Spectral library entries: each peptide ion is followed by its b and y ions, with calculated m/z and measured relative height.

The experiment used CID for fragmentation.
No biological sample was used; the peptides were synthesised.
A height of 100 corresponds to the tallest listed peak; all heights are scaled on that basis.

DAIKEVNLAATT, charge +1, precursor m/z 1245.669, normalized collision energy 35
363.187   1 [y4]; 428.250   4 [b4];
476.271   1 [y5]; 557.293   10 [b5];
590.314   1 [y6]; 656.361   25 [b6];
689.383   1 [y7]; 770.404   12 [b7];
818.425   1 [y8]; 883.488   41 [b8];
946.520   14 [y9]; 954.525   61 [b9];
1025.563   92 [b10]; 1059.604   5 [y10];
1126.610   100 [b11]; 1130.642   17 [y11]

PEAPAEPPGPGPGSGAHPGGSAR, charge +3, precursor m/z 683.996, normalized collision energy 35
224.119   1 [y5++]; 227.103   3 [b2];
246.156   1 [y2]; 298.140   10 [b3];
333.188   1 [y3]; 341.175   1 [y7++];
390.210   1 [y4]; 395.193   1 [b4];
447.231   1 [y5]; 466.230   1 [b5];
477.231   1 [y11++]; 525.757   2 [y12++];
544.284   5 [y6]; 554.268   1 [y13++];
595.272   27 [b6]; 602.794   6 [y14++];
631.305   4 [y15++]; 679.832   1 [y16++];
692.325   1 [b7]; 728.358   100 [y17++];
752.380   1 [y8]; 753.852   3 [b17++];
789.378   1 [b8]; 792.879   3 [y18++];
802.379   1 [b18++]; 809.401   1 [y9];
828.398   1 [y19++]; 830.889   1 [b19++];
846.399   1 [b9]; 859.400   1 [b20++];
876.924   43 [y20++]; 896.433   1 [y10];
902.916   1 [b21++]; 912.443   14 [y21++];
938.435   1 [b22++]; 943.452   1 [b10];
953.455   1 [y11]; 976.964   2 [y22++];
1000.473   1 [b11]; 1050.508   1 [y12];
1107.529   1 [y13]; 1154.548   1 [b13];
1204.582   1 [y14]; 1241.580   1 [b14];
1358.656   1 [y16]; 1369.638   1 [b16];
1455.709   1 [y17]; 1506.697   1 [b17]

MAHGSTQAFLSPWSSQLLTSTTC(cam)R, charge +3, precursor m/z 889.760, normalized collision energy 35
269.126   1 [y4++]; 293.126   3 [b6++];
312.642   2 [y5++]; 335.150   5 [y2];
397.165   2 [b4]; 436.197   16 [y3];
466.208   1 [b9++]; 476.250   2 [y8++];
484.197   3 [b5]; 522.750   6 [b10++];
537.245   36 [y4]; 540.279   5 [y9++];
566.266   7 [b11++]; 585.245   3 [b6];
624.277   65 [y5]; 627.311   13 [y11++];
713.304   6 [b7]; 725.325   100 [y6];
751.348   21 [b14++]; 768.877   69 [y13++];
784.341   22 [b8]; 794.864   7 [b15++];
812.393   45 [y14++]; 838.409   53 [y7];
858.894   25 [b16++]; 915.436   44 [b17++];
931.409   14 [b9]; 951.493   21 [y8];
971.978   92 [b18++]; 977.988   3 [y17++];
1022.501   78 [b19++]; 1042.017   3 [y18++];
1044.493   37 [b10]; 1066.017   15 [b20++];
1079.551   11 [y9]; 1092.541   5 [y19++];
1131.525   30 [b11]; 1166.583   17 [y10];
1167.065   17 [b22++]; 1233.098   5 [y22++];
1253.615   12 [y11]; 1414.657   3 [b13];
1439.695   4 [y12]; 1501.689   2 [b14];
1536.748   8 [y13]; 1588.721   1 [b15];
1623.780   7 [y14]; 1736.864   1 [y15]

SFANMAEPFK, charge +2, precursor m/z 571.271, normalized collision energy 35
235.108   37 [b2]; 294.181   2 [y2];
296.160   1 [y5++]; 306.145   14 [b3];
391.234   77 [y3]; 418.702   1 [y7++];
420.188   11 [b4]; 454.221   10 [y8++];
520.277   50 [y4]; 527.755   5 [y9++];
551.228   29 [b5]; 591.314   67 [y5];
622.265   19 [b6]; 722.354   21 [y6];
751.308   23 [b7]; 836.397   41 [y7];
848.361   1 [b8]; 907.434   100 [y8];
995.429   10 [b9]; 1054.503   1 [y9]

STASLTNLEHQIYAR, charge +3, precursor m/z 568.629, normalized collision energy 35
175.119   1 [y1]; 189.087   5 [b2];
205.113   1 [y3++]; 246.156   1 [y2];
260.124   1 [b3]; 347.156   2 [b4];
394.214   6 [y6++]; 409.219   4 [y3];
458.735   4 [y7++]; 460.240   3 [b5];
515.277   3 [y8++]; 522.303   3 [y4];
527.762   1 [b10++]; 561.288   1 [b6];
572.299   1 [y9++]; 591.791   1 [b11++];
622.823   35 [y10++]; 648.333   4 [b12++];
650.362   2 [y5]; 675.331   1 [b7];
679.365   16 [y11++]; 722.881   22 [y12++];
729.865   1 [b13++]; 758.399   100 [y13++];
765.383   1 [b14++]; 787.421   2 [y6];
788.415   2 [b8]; 808.923   1 [y14++];
916.464   1 [y7]; 917.457   1 [b9];
1029.548   1 [y8]; 1182.575   1 [b11]

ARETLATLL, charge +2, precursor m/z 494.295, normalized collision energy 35
228.146   2 [b2]; 245.186   30 [y2];
286.164   1 [b5++]; 346.234   16 [y3];
357.188   1 [b3]; 372.206   8 [b7++];
417.271   12 [y4]; 428.748   100 [b8++];
458.236   4 [b4]; 530.355   2 [y5];
571.320   14 [b5]; 631.403   1 [y6];
642.357   31 [b6]; 743.405   65 [b7];
760.445   3 [y7]; 856.489   30 [b8];
916.546   1 [y8]

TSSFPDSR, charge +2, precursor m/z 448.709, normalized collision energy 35
175.119   1 [y1]; 189.087   32 [b2];
237.619   8 [y4++]; 262.151   27 [y2];
276.119   4 [b3]; 311.153   1 [y5++];
354.669   7 [y6++]; 377.178   11 [y3];
398.185   3 [y7++]; 423.187   21 [b4];
474.231   96 [y4]; 520.240   1 [b5];
621.299   28 [y5]; 635.267   15 [b6];
708.331   100 [y6]; 722.299   1 [b7];
795.363   2 [y7]

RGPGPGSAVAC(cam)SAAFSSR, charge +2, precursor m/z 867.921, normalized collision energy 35
262.151   1 [y2]; 311.183   1 [b3];
349.183   5 [y3]; 368.204   4 [b4];
390.212   4 [b9++]; 465.257   3 [b5];
478.716   2 [y9++]; 496.251   11 [y4];
522.278   4 [b6]; 528.251   2 [y10++];
549.261   4 [b12++]; 567.289   12 [y5];
584.780   7 [b13++]; 607.285   1 [y12++];
609.310   7 [b7]; 620.299   14 [b14++];
635.796   5 [y13++]; 638.326   7 [y6];
680.347   11 [b8]; 684.322   5 [y14++];
725.358   14 [y7]; 737.349   4 [b16++];
761.359   20 [y16++]; 779.416   22 [b9];
789.870   13 [y17++]; 850.453   100 [b10];
885.388   9 [y8]; 956.425   16 [y9];
1010.484   14 [b11]; 1055.494   11 [y10];
1097.516   9 [b12]; 1126.531   15 [y11];
1168.553   19 [b13]; 1213.563   8 [y12];
1239.590   30 [b14]; 1270.584   3 [y13];
1367.637   10 [y14]; 1386.658   19 [b15];
1424.659   5 [y15]; 1473.690   8 [b16];
1521.711   18 [y16]; 1560.722   18 [b17];
1578.733   32 [y17]

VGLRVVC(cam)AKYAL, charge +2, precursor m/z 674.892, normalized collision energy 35
203.139   1 [y2]; 270.181   1 [b3];
363.186   5 [y6++]; 366.202   3 [y3];
392.729   1 [b7++]; 426.282   4 [b4];
428.247   1 [b8++]; 462.255   1 [y8++];
492.295   14 [b9++]; 494.297   5 [y4];
525.351   6 [b5]; 540.305   1 [y9++];
565.334   62 [y5]; 573.826   100 [b10++];
596.847   3 [y10++]; 609.345   83 [b11++];
624.419   22 [b6]; 625.358   9 [y11++];
725.365   4 [y6]; 784.450   9 [b7];
824.433   1 [y7]; 855.487   32 [b8];
923.502   1 [y8]; 983.582   32 [b9];
1079.603   1 [y9]; 1146.645   1 [b10];
1217.682   1 [b11]

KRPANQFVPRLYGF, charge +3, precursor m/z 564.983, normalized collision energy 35
166.086   1 [y1]; 223.108   3 [y2];
227.150   1 [b4++]; 284.172   2 [b5++];
285.203   3 [b2]; 328.182   1 [y5++];
348.201   6 [b6++]; 376.708   9 [y6++];
382.256   1 [b3]; 386.171   1 [y3];
421.735   13 [b7++]; 426.242   4 [y7++];
453.293   2 [b4]; 471.269   54 [b8++];
499.255   1 [y4]; 499.777   1 [y8++];
567.336   1 [b5]; 597.846   2 [b10++];
654.388   6 [b11++]; 655.356   2 [y5];
656.346   1 [y11++]; 695.395   3 [b6];
704.872   2 [y12++]; 735.920   24 [b12++];
752.409   100 [y6]; 764.431   22 [b13++];
782.923   2 [y13++]; 842.463   3 [b7];
851.477   17 [y7]; 941.532   4 [b8];
998.546   7 [y8]; 1126.604   1 [y9];
1470.833   1 [b12]

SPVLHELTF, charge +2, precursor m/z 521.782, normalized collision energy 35
166.086   42 [y1]; 185.092   3 [b2];
267.134   53 [y2]; 284.160   6 [b3];
332.177   1 [b6++]; 380.205   4 [y6++];
380.218   4 [y3]; 388.719   3 [b7++];
397.245   6 [b4]; 429.740   10 [y7++];
439.243   62 [b8++]; 478.266   15 [y8++];
509.261   6 [y4]; 534.303   6 [b5];
646.320   11 [y5]; 663.346   8 [b6];
759.404   13 [y6]; 776.430   88 [b7];
858.472   10 [y7]; 877.478   100 [b8];
955.525   1 [y8]

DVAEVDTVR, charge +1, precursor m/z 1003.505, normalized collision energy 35
286.140   1 [b3]; 375.235   31 [y3];
415.182   6 [b4]; 490.262   3 [y4];
514.251   3 [b5]; 589.330   26 [y5];
629.278   1 [b6]; 718.373   2 [y6];
730.325   3 [b7]; 789.410   4 [y7];
829.394   1 [b8]; 888.479   100 [y8]